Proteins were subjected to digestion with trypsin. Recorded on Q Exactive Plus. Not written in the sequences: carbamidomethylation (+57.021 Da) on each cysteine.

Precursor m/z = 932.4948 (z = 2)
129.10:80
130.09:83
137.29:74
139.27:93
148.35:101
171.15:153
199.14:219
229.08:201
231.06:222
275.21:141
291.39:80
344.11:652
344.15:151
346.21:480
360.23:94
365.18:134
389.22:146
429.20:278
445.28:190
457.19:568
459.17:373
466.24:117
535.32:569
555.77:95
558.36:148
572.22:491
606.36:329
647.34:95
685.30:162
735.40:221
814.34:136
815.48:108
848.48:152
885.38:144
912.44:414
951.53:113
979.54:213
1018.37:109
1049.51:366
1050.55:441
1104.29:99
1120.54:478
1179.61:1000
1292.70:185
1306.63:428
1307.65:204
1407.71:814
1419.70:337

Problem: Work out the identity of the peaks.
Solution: y3 at 365.18, y8 at 912.44, y9 at 1049.51, y10 at 1120.54, y11 at 1306.63, y12 at 1419.70, b2 at 199.14, b3 at 346.21, b4 at 445.28, b5 at 558.36, b7 at 815.48, y1-H2O at 129.10, y1-NH3 at 130.09, a2 at 171.15, FVL internal at 360.23

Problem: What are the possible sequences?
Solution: VVFVLWAHGFELTSMK (confidence 0.99)

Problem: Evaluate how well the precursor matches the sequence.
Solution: The mass error is -0.1 ppm, as the calculated m/z is 932.4949.

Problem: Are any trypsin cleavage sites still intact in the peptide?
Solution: No, none.

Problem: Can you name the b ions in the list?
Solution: b2, b3, b4, b5 and b7.

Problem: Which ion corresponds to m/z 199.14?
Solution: m/z 199.14 is assigned as b2, that is, the first 2 residues (VV), charge 1+.